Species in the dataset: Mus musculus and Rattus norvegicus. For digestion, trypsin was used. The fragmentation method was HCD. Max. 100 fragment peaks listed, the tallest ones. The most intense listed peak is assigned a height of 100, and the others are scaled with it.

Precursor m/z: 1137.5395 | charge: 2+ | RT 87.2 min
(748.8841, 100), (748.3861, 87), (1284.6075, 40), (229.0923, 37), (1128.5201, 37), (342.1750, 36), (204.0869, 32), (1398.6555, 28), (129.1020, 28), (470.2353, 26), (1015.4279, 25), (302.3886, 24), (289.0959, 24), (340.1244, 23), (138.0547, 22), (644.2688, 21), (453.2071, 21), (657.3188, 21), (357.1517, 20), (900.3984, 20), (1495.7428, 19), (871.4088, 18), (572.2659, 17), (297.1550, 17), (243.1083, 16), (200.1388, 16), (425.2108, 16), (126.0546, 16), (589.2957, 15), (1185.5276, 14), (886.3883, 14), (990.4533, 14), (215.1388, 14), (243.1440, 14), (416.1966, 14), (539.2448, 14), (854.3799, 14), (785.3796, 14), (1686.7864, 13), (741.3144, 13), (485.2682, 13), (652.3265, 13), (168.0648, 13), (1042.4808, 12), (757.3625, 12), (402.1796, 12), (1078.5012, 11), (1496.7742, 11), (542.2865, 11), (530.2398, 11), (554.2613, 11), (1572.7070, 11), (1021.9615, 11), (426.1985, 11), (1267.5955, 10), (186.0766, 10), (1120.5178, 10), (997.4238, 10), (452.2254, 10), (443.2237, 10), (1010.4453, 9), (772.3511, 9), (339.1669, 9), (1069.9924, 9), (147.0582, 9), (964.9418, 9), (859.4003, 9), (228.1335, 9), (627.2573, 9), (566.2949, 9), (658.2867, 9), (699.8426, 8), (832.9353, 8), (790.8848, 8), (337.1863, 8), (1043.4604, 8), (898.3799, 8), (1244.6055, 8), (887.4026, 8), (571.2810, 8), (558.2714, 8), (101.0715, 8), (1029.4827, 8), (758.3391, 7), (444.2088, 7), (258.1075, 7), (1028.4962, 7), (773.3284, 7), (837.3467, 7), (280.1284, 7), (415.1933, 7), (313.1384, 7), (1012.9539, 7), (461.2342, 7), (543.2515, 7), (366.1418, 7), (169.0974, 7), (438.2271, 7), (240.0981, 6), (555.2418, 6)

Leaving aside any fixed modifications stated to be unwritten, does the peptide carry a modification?
Yes, this peptide has propionamide on C15.

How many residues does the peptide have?
Residues: 21.

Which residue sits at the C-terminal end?
T, threonine.

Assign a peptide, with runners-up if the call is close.
* LEGGKGDQDDLGVNC[Propionamide]LQNNLT (strong, 90%)

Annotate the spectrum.
1284.6075  b(13)
1128.5201  b(11)
342.1750  int NNL
1398.6555  b(14)
470.2353  int LQNN
1015.4279  b(10)
657.3188  b(7)
357.1517  int QNN
900.3984  b(9)
572.2659  y(5)-17
589.2957  y(5)
1185.5276  b(12)
990.4533  y(8)
215.1388  a(2)
243.1440  int GGK
416.1966  int C[Propionamide]LQ
785.3796  b(8)
485.2682  b(5)
402.1796  int NC[Propionamide]L
542.2865  b(6)
530.2398  int NC[Propionamide]LQ
1572.7070  b(15)
1267.5955  b(13)-17
997.4238  b(10)-18
443.2237  y(4)-18
339.1669  b(4)-18
859.4003  y(7)-17
699.8426  b(14)^2
571.2810  y(5)-18
101.0715  Q immonium
444.2088  y(4)-17
1012.9539  b(19)-17^2
461.2342  y(4)

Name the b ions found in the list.
b5, b6, b7, b8, b9, b10, b11, b12, b13, b14 and b15.